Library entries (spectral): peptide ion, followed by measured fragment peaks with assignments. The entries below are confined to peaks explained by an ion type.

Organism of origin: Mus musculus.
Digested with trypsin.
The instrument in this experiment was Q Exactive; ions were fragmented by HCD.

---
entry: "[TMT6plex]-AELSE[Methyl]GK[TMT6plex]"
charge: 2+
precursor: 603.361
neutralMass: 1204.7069
msms:
  230.170: 999  # tag ion
  273.212: 160  # a1
  301.208: 175  # b1
  376.276: 163  # y1
  402.255: 93  # a2
  430.250: 333  # b2
  433.297: 203  # y2
  515.340: 46  # a3
  543.334: 120  # b3
  558.346: 45  # y3-H2O
  576.360: 73  # y3
  594.355: 33  # prec-H2O²⁺
  612.357: 25  # b4-H2O
  630.367: 138  # b4
  663.388: 192  # y4
  773.421: 67  # b5
  776.471: 95  # y5
  830.442: 28  # b6
  905.517: 79  # y6
ID confidence: highly likely